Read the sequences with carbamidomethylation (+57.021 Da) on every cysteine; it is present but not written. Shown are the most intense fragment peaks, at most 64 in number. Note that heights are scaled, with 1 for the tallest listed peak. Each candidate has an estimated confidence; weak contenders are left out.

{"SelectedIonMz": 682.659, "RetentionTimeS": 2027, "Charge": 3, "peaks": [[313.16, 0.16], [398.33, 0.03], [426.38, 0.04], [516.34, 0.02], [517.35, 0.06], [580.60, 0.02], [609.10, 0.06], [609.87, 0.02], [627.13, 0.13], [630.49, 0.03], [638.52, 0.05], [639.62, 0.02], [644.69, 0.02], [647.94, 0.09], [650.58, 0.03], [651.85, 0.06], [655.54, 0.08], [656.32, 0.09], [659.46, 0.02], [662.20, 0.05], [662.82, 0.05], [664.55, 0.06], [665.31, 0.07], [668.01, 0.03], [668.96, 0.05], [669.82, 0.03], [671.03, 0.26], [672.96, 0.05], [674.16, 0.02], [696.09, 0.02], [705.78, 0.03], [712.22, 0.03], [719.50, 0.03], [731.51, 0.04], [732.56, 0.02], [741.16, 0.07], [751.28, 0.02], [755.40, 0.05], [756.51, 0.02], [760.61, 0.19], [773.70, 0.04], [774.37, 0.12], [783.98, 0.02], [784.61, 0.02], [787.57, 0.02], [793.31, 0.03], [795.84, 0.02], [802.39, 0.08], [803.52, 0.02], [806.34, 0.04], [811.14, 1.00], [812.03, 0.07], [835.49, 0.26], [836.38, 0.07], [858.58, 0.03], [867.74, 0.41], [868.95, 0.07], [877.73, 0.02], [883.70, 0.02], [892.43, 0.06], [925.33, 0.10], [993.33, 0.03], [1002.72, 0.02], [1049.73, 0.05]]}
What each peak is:
- 811.14: y14^2
- 867.74: y15^2
- 760.61: y13^2
- 313.16: b3
- 925.33: y16^2
- 656.32: b6
- 655.54: b12-18^2
- 517.35: y9^2
- 664.55: b12^2
- 806.34: y7
- 719.50: y6
- 696.09: y12^2
Peptide candidates:
1. [Delta:H(2)C(2)]-NGDITEDELRASTEDVQK | good
Modified residues: an acetaldehyde adduct on the N-terminus
Explained intensity: 46%
Backbone bonds with an ion: 8 of 17
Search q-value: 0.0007
Precursor neutral mass: 2044.955 Da
Order not fixed by the main ion series: N1-G2, D7-L9, R10-A11, T13-K18

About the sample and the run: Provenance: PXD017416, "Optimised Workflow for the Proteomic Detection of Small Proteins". The sample comes from Bacillus subtilis subsp. subtilis str. 168. Sample conditions: strain: 168 trp+; material: cells (intracellular proteins); extract: Lys-C digest; method: LTQ Orbitrap Elite, CID. The fragments were produced by CID. Fragment tolerance: 0.5 m/z.